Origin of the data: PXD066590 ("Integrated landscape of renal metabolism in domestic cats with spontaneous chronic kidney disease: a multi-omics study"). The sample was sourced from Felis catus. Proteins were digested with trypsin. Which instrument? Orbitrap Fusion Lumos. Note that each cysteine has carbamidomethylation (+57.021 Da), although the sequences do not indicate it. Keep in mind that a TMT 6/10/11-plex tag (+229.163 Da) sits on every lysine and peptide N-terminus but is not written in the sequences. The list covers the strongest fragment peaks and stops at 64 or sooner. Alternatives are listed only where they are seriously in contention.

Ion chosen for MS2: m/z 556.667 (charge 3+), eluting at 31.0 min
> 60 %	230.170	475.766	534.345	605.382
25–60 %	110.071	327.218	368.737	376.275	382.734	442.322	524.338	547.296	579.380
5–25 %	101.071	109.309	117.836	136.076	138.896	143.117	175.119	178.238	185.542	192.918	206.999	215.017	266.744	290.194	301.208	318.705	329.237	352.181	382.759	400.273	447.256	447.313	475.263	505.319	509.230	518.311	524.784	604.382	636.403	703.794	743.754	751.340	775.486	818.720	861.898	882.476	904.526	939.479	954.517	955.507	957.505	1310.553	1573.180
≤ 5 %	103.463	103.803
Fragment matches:
* 376.275 = y(1)
* 447.313 = y(2)
* 534.345 = y(3)
* 605.382 = y(4)
* 775.486 = y(6)
* 904.526 = y(7)
* 442.322 = b(2)
* 579.380 = b(3)
* 290.194 = b(3)^2
* 636.403 = b(4)
* 318.705 = b(4)^2
* 382.734 = b(5)^2
* 447.256 = b(6)^2
* 475.766 = b(7)^2
* 101.071 = immonium Q
* 110.071 = immonium H
* 230.170 = tag ion
Top candidate: LVHGQEGLASAK
Certainty: 98%
Alternatives: -
Theoretical neutral mass: 1666.9772 Da | Taxon: Felis catus | Residues whose order the peaks leave open: L1-V2